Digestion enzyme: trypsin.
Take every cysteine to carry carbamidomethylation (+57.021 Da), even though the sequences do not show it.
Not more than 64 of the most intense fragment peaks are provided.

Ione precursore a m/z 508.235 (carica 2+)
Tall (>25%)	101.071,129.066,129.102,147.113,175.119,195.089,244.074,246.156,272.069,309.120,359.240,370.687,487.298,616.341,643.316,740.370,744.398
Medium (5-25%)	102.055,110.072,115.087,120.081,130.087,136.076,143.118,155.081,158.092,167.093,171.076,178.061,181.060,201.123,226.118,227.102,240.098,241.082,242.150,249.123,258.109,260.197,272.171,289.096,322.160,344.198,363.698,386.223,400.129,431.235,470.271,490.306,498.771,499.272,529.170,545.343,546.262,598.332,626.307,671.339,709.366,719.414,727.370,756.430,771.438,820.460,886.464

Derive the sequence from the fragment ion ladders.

The precursor ion (m/z 508.235, charge 2+) has a neutral mass of 1014.455 Da.

y series | from C-terminus | start H2O + H+ (19.018):
y1 175.119: +156.101 = R
y2 246.156: +71.037 = A
y3 359.240: +113.084 = L/I
y4 487.298: +128.058 = Q
y5 616.341: +129.043 = E
y6 744.398: +128.057 = Q
From the last y ion up to MH+: 271.06 = a gap of unknown composition

Beginning at a proton (1.007), read the b ions from the N-terminus:
b 272.069: +271.062 = a gap of unknown composition
b 400.129: +128.060 = Q
b 529.170: +129.041 = E

Sequence with mass gaps: (271.062 Da)QEQLAR. L stands for leucine or isoleucine, which have the same mass.

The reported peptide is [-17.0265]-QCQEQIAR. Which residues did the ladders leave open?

[-17.0265]-QC[+57.0215] weighs 271.063, for the gap of 271.062.
Total: 1014.455 Da calculated, 1014.455 Da from the precursor.

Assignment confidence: confident, 99%
Annotated peaks: 101.071 Imm-Q; 102.055 Imm-E; 158.092 y1-NH3+; 175.119 y1+; 244.074 a2+; 246.156 y2+; 272.069 b2+; 359.240 y3+; 363.698 y6-H2O++; 400.129 b3+; 470.271 y4-NH3+; 487.298 y4+; 529.170 b4+; 598.332 y5-H2O+; 616.341 y5+; 727.370 y6-NH3+; 744.398 y6+